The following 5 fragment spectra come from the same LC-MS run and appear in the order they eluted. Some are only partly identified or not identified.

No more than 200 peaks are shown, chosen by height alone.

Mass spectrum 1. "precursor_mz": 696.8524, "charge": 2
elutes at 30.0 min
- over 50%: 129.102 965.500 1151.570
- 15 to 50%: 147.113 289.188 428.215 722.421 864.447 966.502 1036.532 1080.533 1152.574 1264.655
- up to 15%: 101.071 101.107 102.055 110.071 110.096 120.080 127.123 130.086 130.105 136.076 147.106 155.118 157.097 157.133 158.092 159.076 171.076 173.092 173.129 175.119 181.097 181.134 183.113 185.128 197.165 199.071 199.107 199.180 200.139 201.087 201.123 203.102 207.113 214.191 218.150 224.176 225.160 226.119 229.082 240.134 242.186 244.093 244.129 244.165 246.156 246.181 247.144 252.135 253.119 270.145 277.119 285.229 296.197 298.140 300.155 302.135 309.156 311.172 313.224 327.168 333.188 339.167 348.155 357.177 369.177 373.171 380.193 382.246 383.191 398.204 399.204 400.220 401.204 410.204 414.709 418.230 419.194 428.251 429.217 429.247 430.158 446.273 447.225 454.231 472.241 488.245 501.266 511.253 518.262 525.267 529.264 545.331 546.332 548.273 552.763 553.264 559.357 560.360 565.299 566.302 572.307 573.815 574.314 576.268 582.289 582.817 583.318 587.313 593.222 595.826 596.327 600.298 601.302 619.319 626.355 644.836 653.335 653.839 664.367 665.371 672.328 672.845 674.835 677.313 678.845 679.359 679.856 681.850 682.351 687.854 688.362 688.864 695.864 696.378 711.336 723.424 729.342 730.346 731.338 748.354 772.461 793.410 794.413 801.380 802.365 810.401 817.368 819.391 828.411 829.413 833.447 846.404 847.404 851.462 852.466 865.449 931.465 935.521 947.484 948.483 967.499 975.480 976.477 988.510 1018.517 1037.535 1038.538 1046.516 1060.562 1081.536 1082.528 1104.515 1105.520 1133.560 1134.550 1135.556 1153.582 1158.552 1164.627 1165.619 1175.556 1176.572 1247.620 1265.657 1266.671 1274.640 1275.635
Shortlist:
1) (+26.02)-SDKATAEVFEAAK 60%
Measured neutral mass: 1391.690 Da
Labelled peaks: immonium K 101.107; immonium E 102.055; immonium F 120.080; y1-H2O 129.102; y1-NH3 130.086; y1-H2O iso1 130.105; y1 147.113; internal AT 173.092; y2-H2O 200.139; a2 201.087; y2-NH3 201.123; y2 218.150; b2 229.082; internal DK 244.129; internal VF 247.144; internal FE 277.119; y3 289.188; internal AEV 300.155; internal TAE 302.135; b3-H2O 339.167; internal FEA 348.155; b3 357.177; internal ATAE 373.171; y4-H2O 400.220; y4-NH3 401.204; b4-H2O 410.204; b8++ 414.709; y4 418.230; internal FEAA 419.194; b4 428.215; b4 iso1 429.217; internal AEVF 447.225; b9++ 488.245; a5 501.266; b5-H2O 511.253; b5 529.264; y5-NH3 548.273; b10++ 552.763; b10++ iso1 553.264; y5 565.299; y5 iso1 566.302; a6 572.307; y11-H2O++ 573.815; y11-H2O++ iso1 574.314; b6-H2O 582.289; y11++ 582.817; y11++ iso1 583.318; b6 600.298; y6 664.367; y6 iso1 665.371; prec-H2O++ 687.854; prec-H2O++ iso1 688.362; prec-H2O++ iso2 688.864; b7-H2O 711.336; b7 729.342; b7 iso1 730.346; y7 793.410; y7 iso1 794.413; b8-H2O 810.401; b8 828.411; b8 iso1 829.413; y8 864.447; y8 iso1 865.449; y9-H2O 947.484; y9-H2O iso1 948.483; y9 965.500; y9 iso1 966.502; y9 iso2 967.499; b9 975.480; b9 iso1 976.477; y10-H2O 1018.517; y10 1036.532; y10 iso1 1037.535; y10 iso2 1038.538; b10 1104.515; b10 iso1 1105.520; y11 1164.627; b11 1175.556

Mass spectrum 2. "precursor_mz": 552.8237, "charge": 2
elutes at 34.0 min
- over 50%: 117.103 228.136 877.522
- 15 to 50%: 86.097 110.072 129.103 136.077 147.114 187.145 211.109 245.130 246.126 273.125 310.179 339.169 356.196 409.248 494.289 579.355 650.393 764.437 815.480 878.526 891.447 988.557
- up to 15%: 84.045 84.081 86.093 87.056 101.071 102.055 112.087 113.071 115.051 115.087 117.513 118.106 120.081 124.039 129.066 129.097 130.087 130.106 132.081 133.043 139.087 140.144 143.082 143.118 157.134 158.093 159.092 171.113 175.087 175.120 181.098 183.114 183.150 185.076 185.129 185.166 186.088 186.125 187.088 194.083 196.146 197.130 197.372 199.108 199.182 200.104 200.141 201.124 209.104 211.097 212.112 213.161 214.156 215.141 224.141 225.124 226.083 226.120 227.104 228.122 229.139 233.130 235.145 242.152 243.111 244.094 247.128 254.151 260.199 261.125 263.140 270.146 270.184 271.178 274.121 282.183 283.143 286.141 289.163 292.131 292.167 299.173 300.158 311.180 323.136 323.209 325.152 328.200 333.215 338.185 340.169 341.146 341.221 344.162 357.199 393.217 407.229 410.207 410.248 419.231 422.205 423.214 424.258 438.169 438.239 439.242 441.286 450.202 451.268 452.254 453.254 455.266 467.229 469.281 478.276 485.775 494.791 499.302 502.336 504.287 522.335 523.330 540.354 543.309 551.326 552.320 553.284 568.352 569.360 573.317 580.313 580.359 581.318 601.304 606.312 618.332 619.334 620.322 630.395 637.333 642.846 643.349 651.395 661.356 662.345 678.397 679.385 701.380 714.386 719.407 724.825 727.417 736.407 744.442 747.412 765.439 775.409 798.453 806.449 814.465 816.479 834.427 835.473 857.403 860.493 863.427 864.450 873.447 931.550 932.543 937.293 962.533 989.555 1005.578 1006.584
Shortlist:
1) VQLNAGIVYK 99%
Formula: C51H85N13O14
Precursor mass error: -0.9 ppm
Backbone bonds with an ion: 9 of 9
Measured neutral mass: 1103.633 Da
Labelled peaks: immonium Q-NH3 84.045; immonium K-NH3 84.081; immonium L/I 86.097; immonium N 87.056; immonium Q 101.071; internal AG 129.066; y1-H2O 129.103; y1-NH3 130.087; y1-H2O iso1 130.106; immonium Y 136.077; internal GI-CO 143.118; y1 147.114; internal NA-CO 158.093; internal GI 171.113; internal IV-CO 185.166; internal NA 186.088; a2 200.141; b2-NH3 211.109; b2-NH3 iso1 212.112; internal IV 213.161; internal QL-CO 214.156; b2 228.136; b2 iso1 229.139; internal VY-CO 235.145; internal QL 242.152; internal NAG 243.111; internal VY 263.140; internal GIV 270.184; y2-H2O 292.167; internal LNA 299.173; y2 310.179; y2 iso1 311.180; b3-H2O 323.209; b3 341.221; internal QLN 356.196; internal QLN iso1 357.199; y3 409.248; y3 iso1 410.248; b4-NH3 438.239; b4-NH3 iso1 439.242; b4 455.266; y4 522.335; y5 579.355; y5 iso1 580.359; y6 650.393; y6 iso1 651.395; b7-H2O 678.397; b7-NH3 679.385; y7-NH3 747.412; y7 764.437; y7 iso1 765.439; y8-NH3 860.493; y8 877.522; y8 iso1 878.526; y9-NH3 988.557; y9-NH3 iso1 989.555; y9 1005.578; y9 iso1 1006.584

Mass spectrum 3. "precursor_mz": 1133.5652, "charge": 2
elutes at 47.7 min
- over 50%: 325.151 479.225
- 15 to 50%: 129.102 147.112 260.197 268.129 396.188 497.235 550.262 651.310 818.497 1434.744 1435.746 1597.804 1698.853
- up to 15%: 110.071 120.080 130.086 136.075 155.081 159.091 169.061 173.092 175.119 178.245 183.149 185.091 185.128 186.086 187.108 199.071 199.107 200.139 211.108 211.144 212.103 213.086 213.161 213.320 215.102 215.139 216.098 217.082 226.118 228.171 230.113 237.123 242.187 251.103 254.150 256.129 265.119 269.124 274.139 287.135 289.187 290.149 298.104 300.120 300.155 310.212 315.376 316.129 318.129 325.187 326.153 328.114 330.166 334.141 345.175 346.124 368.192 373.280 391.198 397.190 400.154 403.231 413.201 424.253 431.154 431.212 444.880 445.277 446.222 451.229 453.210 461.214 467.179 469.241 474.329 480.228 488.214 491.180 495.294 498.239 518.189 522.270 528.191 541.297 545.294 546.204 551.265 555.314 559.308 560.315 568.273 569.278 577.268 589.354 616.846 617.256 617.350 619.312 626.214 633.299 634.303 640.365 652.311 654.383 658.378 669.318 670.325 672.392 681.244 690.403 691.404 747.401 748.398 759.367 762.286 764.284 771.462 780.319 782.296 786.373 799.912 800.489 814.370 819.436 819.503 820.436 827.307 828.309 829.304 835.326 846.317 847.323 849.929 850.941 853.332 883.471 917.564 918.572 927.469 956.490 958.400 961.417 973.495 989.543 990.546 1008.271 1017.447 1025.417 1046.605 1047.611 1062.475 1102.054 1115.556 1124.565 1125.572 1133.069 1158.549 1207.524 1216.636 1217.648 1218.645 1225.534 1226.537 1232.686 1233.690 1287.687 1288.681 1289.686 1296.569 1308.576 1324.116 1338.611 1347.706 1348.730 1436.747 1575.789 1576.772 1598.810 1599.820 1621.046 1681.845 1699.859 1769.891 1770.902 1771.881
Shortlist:
1) IN(-17.03)GGATATYSDWEVKTDTIIK 75%
Measured neutral mass: 2265.116 Da
Labelled peaks: y1-H2O 129.102; y1-NH3 130.086; immonium Y 136.075; y1 147.112; internal AT-H2O 155.081; immonium W 159.091; internal AT 173.092; internal GGA 186.086; internal TD-H2O 199.071; b2 211.108; internal GAT-H2O 212.103; internal TI 215.139; internal TD 217.082; internal VK 228.171; internal GAT 230.113; internal TY-CO 237.123; y2-H2O 242.187; b3-NH3 251.103; internal TAT-H2O 256.129; y2 260.197; internal TY 265.119; b3 268.129; internal TAT 274.139; internal GGAT 287.135; internal TDT-H2O 300.120; internal WE 316.129; internal TDT 318.129; b4 325.151; b4 iso1 326.153; internal DTI 330.166; internal KTD 345.175; a5 368.192; y3 373.280; b5 396.188; b5 iso1 397.190; internal DWE 431.154; internal TDTI 431.212; internal KTDT 446.222; internal TYSD 467.179; a6 469.241; y4 474.329; b6-H2O 479.225; b6-H2O iso1 480.228; b6 497.235; b6 iso1 498.239; internal SDWE 518.189; b7-H2O 550.262; b7-H2O iso1 551.265; b7 568.273; b7 iso1 569.278; y5 589.354; y10++ 616.846; y10++ iso1 617.350; b8-H2O 651.310; b8-H2O iso1 652.311; b8 669.318; b8 iso1 670.325; y6-H2O 672.392; y6 690.403; y6 iso1 691.404; y7-H2O 800.489; b9-H2O 814.370; y7 818.497; y7 iso1 819.503; y14++ 849.929; y8 917.564; y8 iso1 918.572; y9 1046.605; y9 iso1 1047.611; prec-H2O++ 1124.565; y10 1232.686; y10 iso1 1233.690; y11 1347.706; y12 1434.744; y12 iso1 1435.746; y12 iso2 1436.747; y13 1597.804; y13 iso1 1598.810; y13 iso2 1599.820; y14 1698.853; y14 iso1 1699.859; y15 1769.891; y15 iso1 1770.902

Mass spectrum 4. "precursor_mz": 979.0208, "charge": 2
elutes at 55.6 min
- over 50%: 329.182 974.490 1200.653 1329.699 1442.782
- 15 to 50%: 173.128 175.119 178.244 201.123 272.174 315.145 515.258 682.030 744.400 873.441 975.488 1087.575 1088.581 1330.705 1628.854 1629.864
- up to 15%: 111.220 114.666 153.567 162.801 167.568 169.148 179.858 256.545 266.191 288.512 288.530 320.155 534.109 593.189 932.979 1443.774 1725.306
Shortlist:
1) SIQWIELITENNEVLR 99%
Formula: C87H141N23O28
Precursor mass error: -2.3 ppm
Backbone bonds with an ion: 10 of 15
Measured neutral mass: 1956.027 Da
Labelled peaks: a2 173.128; y1 175.119; b2 201.123; internal QW 315.145; b3 329.182; b4 515.258; y6 744.400; y7 873.441; y8 974.490; y8 iso1 975.488; y9 1087.575; y9 iso1 1088.581; y10 1200.653; y11 1329.699; y11 iso1 1330.705; y12 1442.782; y12 iso1 1443.774; y13 1628.854; y13 iso1 1629.864

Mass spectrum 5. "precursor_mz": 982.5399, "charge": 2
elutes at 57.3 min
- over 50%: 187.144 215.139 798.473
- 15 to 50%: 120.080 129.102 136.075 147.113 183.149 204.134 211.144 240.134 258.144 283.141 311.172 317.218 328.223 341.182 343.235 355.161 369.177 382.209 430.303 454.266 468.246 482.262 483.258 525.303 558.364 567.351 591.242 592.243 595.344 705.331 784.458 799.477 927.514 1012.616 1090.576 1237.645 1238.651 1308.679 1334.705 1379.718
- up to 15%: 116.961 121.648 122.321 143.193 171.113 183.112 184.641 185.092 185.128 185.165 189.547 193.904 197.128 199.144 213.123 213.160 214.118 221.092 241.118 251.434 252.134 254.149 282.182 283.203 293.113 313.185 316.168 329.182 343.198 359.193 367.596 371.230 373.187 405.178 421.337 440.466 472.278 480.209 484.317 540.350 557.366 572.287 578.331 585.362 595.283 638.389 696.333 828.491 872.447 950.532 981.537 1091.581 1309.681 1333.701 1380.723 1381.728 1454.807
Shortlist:
1) TILSGIAAFYEPE(+14.02)QLIGK 80%
2) TILSGIAAFYE(+14.02)PEQLIGK 5%
Measured neutral mass: 1963.065 Da
Labelled peaks for the first candidate: immonium F 120.080; y1-H2O 129.102; immonium Y 136.075; y1 147.113; internal GI 171.113; internal IA 185.128; a2 187.144; b2-H2O 197.128; y2 204.134; internal PE(+14.02)-CO 213.123; b2 215.139; internal LSG-H2O 240.134; internal PE(+14.02) 241.118; internal LSG 258.144; internal YE 293.113; internal GIAA 313.185; y3 317.218; b3 328.223; internal SGIA 329.182; internal PE(+14.02)Q 369.177; internal ILSG 371.230; y4 430.303; b5-H2O 454.266; b5 472.278; internal PE(+14.02)QL 482.262; a6 557.366; y5 558.364; b6-H2O 567.351; b6 585.362; internal PE(+14.02)QLI 595.344; b7-H2O 638.389; y7 798.473; y7 iso1 799.477; y8 927.514; y9 1090.576; y9 iso1 1091.581; y10 1237.645; y10 iso1 1238.651; y11 1308.679; y11 iso1 1309.681; y12 1379.718; y12 iso1 1380.723; y12 iso2 1381.728

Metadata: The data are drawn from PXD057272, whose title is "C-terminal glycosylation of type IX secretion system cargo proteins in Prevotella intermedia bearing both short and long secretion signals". This one is from Prevotella intermedia ATCC 25611 = DSM 20706. Sample conditions: strain: ATCC 25611; medium: brain-heart infusion and tryptic soy broth with hemin, vitamin K and cysteine; time: 24 h growth. Digestion of the proteins employed trypsin. The data come from Orbitrap Fusion Lumos.